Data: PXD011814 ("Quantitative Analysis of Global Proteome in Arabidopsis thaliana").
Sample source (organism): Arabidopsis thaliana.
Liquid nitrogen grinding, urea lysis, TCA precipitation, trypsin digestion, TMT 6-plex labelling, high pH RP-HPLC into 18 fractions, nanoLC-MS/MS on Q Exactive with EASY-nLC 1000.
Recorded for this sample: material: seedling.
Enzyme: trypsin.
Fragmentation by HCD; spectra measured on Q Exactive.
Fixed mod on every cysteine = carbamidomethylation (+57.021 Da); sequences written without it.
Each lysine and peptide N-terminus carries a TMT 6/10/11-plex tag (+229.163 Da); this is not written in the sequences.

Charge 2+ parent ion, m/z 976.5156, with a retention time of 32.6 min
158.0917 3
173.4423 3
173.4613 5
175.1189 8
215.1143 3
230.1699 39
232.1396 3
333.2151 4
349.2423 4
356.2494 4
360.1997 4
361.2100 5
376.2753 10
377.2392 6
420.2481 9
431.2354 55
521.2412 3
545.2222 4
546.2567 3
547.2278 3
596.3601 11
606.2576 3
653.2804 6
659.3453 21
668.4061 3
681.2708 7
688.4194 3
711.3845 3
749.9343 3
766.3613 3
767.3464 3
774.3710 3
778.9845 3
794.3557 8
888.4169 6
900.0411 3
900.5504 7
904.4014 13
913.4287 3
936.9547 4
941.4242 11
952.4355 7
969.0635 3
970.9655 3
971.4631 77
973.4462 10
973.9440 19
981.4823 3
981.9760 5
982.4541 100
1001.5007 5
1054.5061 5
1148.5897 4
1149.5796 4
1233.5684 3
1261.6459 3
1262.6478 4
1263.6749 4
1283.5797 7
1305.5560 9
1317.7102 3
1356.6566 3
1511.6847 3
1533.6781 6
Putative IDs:
- FPESQYFLDGYK - 90%
Mods: only the fixed ones
Mass error: +1.7 ppm
Explained intensity: 14%
Protein match: (thale cress) hypothetical protein (At4g22530, A0A384KVM0)
Residues: 165-176
Measured neutral mass: 1951.017 Da
Order not fixed by the main ion series: P2-S4, Q5-Y6, F7-L8, G10-Y11
Interpreted peaks: 230.1699 -> tag ion; 349.2423 -> a1; 376.2753 -> y1; 377.2392 -> b1; 596.3601 -> y3; 711.3845 -> y4; 981.4823 -> b6; 1262.6478 -> y8; 1356.6566 -> b9